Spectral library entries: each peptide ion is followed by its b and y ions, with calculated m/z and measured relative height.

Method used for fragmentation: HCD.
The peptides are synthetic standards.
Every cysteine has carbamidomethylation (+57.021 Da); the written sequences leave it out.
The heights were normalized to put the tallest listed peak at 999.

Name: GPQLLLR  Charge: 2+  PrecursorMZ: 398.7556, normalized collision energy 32
155.081	358	b_2+
175.119	999	y_1+
283.140	163	b_3+
288.203	183	y_2+
370.245	290	y_6++
396.224	46	b_4+
401.287	333	y_3+
509.308	43	b_5+
514.371	561	y_4+
622.392	15	b_6+
642.430	593	y_5+

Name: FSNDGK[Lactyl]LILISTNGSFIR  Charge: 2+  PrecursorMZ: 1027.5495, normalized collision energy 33
175.119	185	y_1+
235.108	75	b_2+
288.203	48	y_2+
349.151	34	b_3+
435.271	38	y_3+
464.178	72	b_4+
521.199	61	b_5+
579.325	53	y_5+
693.368	108	y_6+
721.315	44	b_6+
794.416	123	y_7+
834.399	87	b_7+
881.448	804	y_8+
947.483	50	b_8+
994.532	612	y_9+
1060.567	22	b_9+
1107.616	999	y_10+
1220.700	717	y_11+
1333.784	551	y_12+
1533.900	47	y_13+
1590.921	101	y_14+
1705.948	28	y_15+

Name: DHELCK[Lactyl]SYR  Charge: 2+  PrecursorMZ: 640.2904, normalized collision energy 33
175.119	169	y_1+
253.093	999	b_2+
338.182	40	y_2+
382.136	626	b_3+
425.214	107	y_3+
495.220	63	b_4+
553.235	13	b_8++
625.330	137	y_4+
1105.462	24	b_8+

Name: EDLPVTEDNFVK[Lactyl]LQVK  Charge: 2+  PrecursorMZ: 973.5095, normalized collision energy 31
147.113	790	y_1+
245.077	999	b_2+
246.181	345	y_2+
358.161	271	b_3+
374.240	245	y_3+
455.214	347	b_4+
487.324	315	y_4+
524.313	13	y_8++
687.440	763	y_5+
746.406	71	y_12++
786.508	445	y_6+
794.933	375	y_13++
851.475	57	y_14++
933.577	209	y_7+
1047.620	201	y_8+
1162.647	106	y_9+
1259.579	75	b_11+
1291.689	142	y_10+
1392.737	612	y_11+
1491.805	31	y_12+
1588.858	283	y_13+

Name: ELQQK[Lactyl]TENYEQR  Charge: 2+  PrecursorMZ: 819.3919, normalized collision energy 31
175.119	372	y_1+
303.178	338	y_2+
371.193	173	b_3+
432.220	372	y_3+
470.212	13	y_7++
499.251	56	b_4+
570.270	71	y_8++
595.283	129	y_4+
668.307	20	b_10++
698.329	58	y_10++
699.367	43	b_5+
709.326	332	y_5+
732.336	13	b_11++
754.871	4	y_11++
800.415	3	b_6+
838.369	314	y_6+
939.417	999	y_7+
1043.500	6	b_8+
1139.533	484	y_8+
1206.564	36	b_9+
1267.591	338	y_9+
1395.650	54	y_10+
1508.734	6	y_11+